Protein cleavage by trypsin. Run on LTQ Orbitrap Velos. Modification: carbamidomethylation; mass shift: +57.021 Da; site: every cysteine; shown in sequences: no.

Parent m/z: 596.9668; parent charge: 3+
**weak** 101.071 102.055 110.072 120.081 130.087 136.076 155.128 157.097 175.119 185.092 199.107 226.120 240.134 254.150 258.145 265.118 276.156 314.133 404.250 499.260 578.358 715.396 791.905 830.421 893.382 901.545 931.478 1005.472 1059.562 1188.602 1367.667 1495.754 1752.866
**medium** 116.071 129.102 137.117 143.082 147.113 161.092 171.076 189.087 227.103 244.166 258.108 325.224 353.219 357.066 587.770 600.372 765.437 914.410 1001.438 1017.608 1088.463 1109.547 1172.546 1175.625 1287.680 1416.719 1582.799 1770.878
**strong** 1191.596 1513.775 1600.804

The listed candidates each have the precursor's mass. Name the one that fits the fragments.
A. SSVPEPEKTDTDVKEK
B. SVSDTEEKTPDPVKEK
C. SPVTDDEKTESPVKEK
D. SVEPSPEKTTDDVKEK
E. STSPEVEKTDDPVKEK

Which one? E, STSPEVEKTDDPVKEK. Matching the b and y ions to the spectrum gives 3 for A, 5 for B, 5 for C, 3 for D and 14 for E.

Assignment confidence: 0.99
Annotation: 147.11 y(1) +K, 276.16 y(2) +E, 404.25 y(3) +K, 600.37 y(5) +PV, 715.40 y(6) +D, 830.42 y(7) +D, 931.48 y(8) +T, 1059.56 y(9) +K, 1188.60 y(10) +E, 1287.68 y(11) +V, 1416.72 y(12) +E, 1513.78 y(13) +P, 1600.80 y(14) +S, 189.09 b(2) +ST, 129.10 y(1)-H2O, 130.09 y(1)-NH3, 258.15 y(2)-H2O, 1582.80 y(14)-H2O, 791.91 y(14)-H2O 2+, 171.08 b(2)-H2O, 258.11 b(3)-H2O, 161.09 a(2), 157.10 internal SP-CO, 185.09 internal SP, 199.11 internal PE-CO, 227.10 internal PE, 314.13 internal SPE, 325.22 internal PVK, 102.06 immonium E